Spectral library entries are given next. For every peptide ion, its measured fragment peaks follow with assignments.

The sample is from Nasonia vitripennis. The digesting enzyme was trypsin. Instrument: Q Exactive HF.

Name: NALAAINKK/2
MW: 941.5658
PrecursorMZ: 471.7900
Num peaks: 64
70.066 52
72.081 67
84.081 35 Imm-K-NH3
86.097 100 Imm-L/I
88.039 11
110.071 5
120.080 4
129.102 73 y1-H2O
130.086 21 y1-NH3
136.075 6
141.065 11
143.117 13
147.112 41 y1
155.081 15
157.134 12
158.092 54 a2
169.133 11
171.112 17
173.128 16
175.118 15
185.127 11
185.164 51
186.087 46 b2
197.128 6
201.122 5
213.159 40
218.149 5
242.185 7
243.144 6
256.163 5 ALA internal
260.197 22
271.176 4 a3
282.143 6 b3-NH3
299.171 34 b3
330.194 6
370.204 5 b4
379.246 13 y7²⁺
386.736 15
400.295 9
412.706 5
413.205 6
414.765 5 y8²⁺
416.295 4
421.710 86
422.205 31
422.263 6
422.756 9
432.214 5
463.278 6 precursor-NH3²⁺
463.768 4
502.336 7 y4
531.291 25
541.269 6
573.379 20 y5
602.363 21
612.340 14
644.408 48 y6
659.378 6
688.337 10
731.401 37
745.358 25
757.492 24 y7
796.474 5 b8
842.403 6
Certainty: 99%

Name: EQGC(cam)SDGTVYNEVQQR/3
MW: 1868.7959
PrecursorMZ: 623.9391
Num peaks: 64
129.065 11
129.102 60
130.086 11
136.076 87 Imm-Y
147.112 20
159.076 14
169.133 55
173.128 22
175.119 30 y1
183.149 9
187.144 29
197.128 27
201.123 15
215.139 16
226.118 12
230.113 27 a2
240.098 26 b2-H2O
260.197 11
278.113 14
297.119 10 b3-H2O
298.176 10
303.177 13 y2
314.144 13
330.166 11
343.199 13
346.175 14 TVY-H2O internal
364.187 11 TVY internal
386.213 11
392.736 18
431.236 42 y3
472.277 12
516.269 11
524.773 100
530.304 62 y4
559.315 11
574.330 16
602.334 39
618.685 10
658.873 15
659.349 47 y5
664.339 11
680.361 10
687.412 13
756.362 14 y6-NH3
773.390 72 y6
784.473 84
791.425 19
799.254 10
817.276 13 b8-H2O
823.432 18
835.280 11 b8
837.967 20
838.467 23
891.471 11
904.509 25
916.341 11 b9-H2O
919.421 20 y7-NH3
936.453 82 y7
1003.486 10
1006.503 9
1031.455 25
1035.532 12
1048.541 35
1203.653 30
Certainty: 99%

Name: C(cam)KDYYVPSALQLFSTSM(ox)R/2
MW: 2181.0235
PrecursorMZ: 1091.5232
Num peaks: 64
175.119 4 y1
271.123 5 b2-H2O
272.101 4
279.097 4 DY internal
289.132 13 b2
386.147 5 b3-H2O
398.217 3
404.159 19 b3
435.188 4
442.160 16 DYY internal
503.227 3
533.263 3 y5-CH4SO
539.224 4 a4
541.229 9 DYYV internal
567.222 11 b4
597.266 5 y5
598.256 3
621.267 3
666.292 6
669.323 5
680.339 4 y6-CH4SO
697.321 5
702.289 6 a5
713.262 3 b5-NH3
730.284 16 b5
744.333 4 y6
784.327 6
785.342 3
793.416 3 y7-CH4SO
801.358 14 a6
811.347 7 b6-H2O
812.334 8 b6-NH3
829.353 46 b6
838.413 3
857.414 4 y7
921.486 4
973.498 3
985.478 5 y8
1034.556 3 y9-CH4SO
1059.514 8 precursor-CH4SO²⁺
1083.502 3
1084.483 3 b9
1098.561 4 y9
1104.533 4
1105.567 3
1169.586 3 y10
1192.627 3 y11-CH4SO
1203.620 4
1204.609 3
1256.622 4 y11
1289.683 92 y12-CH4SO
1336.674 4
1353.682 100 y12
1388.754 16 y13-CH4SO
1452.750 18 y13
1551.817 9 y14-CH4SO
1615.812 9 y14
1675.825 3
1714.892 4
1715.873 3
1778.841 4
1779.882 5
1829.920 6
1893.911 5 y16
Certainty: 99%

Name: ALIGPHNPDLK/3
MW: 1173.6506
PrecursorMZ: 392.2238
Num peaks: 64
84.045 10
84.081 29 Imm-K-NH3
86.097 100 Imm-L/I
101.071 9
104.053 11
110.071 12 Imm-H
120.081 32
129.102 60 y1-H2O
130.086 20 y1-NH3
136.075 81
141.066 5
145.097 40
147.044 11
147.112 38 y1
149.023 69
157.133 43 a2
167.033 11
173.092 26
175.119 17
181.097 9
185.128 13 b2
187.144 6
191.118 6
197.128 7
199.180 5
200.139 6
207.112 5
215.138 5
216.098 5
242.186 5 y2-H2O
244.138 5
244.165 11
260.196 28 y2
267.115 13
288.203 5
292.129 6
359.218 5
362.190 5 y6²⁺
406.182 5 GPHN internal
406.717 4
410.717 7 y7²⁺
422.243 6
428.248 9
439.230 14 y8²⁺
442.238 7
453.269 5
472.277 6 y4
488.282 20
495.770 6 y9²⁺
497.259 5
497.753 11
504.292 47
537.263 9
543.313 5 y10-H2O²⁺
560.291 5
565.353 6
566.356 12
575.330 9
611.292 5
618.257 5
651.347 11
663.368 5
665.365 6
731.340 8
Certainty: 99%